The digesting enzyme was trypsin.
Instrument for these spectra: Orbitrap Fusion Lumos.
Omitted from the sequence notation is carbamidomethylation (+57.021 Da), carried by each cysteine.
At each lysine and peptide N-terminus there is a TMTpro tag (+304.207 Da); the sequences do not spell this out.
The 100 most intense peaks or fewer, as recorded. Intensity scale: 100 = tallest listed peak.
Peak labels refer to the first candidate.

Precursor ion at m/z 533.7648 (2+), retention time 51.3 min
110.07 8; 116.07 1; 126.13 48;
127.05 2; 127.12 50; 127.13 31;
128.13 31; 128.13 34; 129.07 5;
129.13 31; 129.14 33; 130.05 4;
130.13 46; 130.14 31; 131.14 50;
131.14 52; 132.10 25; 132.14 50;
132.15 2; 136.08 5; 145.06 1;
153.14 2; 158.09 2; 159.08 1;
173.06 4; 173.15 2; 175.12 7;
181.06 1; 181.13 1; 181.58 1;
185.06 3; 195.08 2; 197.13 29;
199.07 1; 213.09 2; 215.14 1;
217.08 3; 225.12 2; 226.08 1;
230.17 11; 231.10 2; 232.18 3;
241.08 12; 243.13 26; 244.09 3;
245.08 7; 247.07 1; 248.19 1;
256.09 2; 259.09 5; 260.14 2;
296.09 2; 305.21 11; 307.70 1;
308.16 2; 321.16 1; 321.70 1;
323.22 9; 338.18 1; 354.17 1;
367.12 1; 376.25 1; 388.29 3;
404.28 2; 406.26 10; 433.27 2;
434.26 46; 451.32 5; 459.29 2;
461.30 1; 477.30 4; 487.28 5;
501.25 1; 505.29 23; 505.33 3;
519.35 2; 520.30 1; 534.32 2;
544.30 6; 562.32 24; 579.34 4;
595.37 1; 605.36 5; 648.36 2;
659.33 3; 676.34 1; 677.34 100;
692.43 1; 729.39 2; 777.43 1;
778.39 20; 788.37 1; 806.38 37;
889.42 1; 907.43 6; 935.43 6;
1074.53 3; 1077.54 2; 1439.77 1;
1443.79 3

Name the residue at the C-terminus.
Leucine or isoleucine [L/I].

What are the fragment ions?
{"434.26": "b1 +E", "505.29": "b2 +A", "562.32": "b3 +G", "677.34": "b4 +D", "806.38": "b5 +E", "935.43": "b6 +E", "243.13": "y2-H2O", "487.28": "b2-H2O", "544.30": "b3-H2O", "659.33": "b4-H2O", "788.37": "b5-H2O", "406.26": "a1", "477.30": "a2", "778.39": "a5", "907.43": "a6", "129.07": "int(AG)", "145.06": "int(GD-CO)", "173.06": "int(GD)", "217.08": "int(DE-CO)", "231.10": "int(EE-CO)", "241.08": "int(EE-H2O)", "244.09": "int(AGD)", "245.08": "int(DE)", "259.09": "int(EE)", "305.21": "intact tag", "126.13": "tag reporter", "127.12": "tag reporter", "127.13": "tag reporter", "128.13": "tag reporter", "128.13": "tag reporter", "129.13": "tag reporter", "129.14": "tag reporter", "130.13": "tag reporter", "130.14": "tag reporter", "131.14": "tag reporter", "131.14": "tag reporter", "132.14": "tag reporter", "132.15": "tag reporter"}

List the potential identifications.
1. EAGDEEI (high, 95%)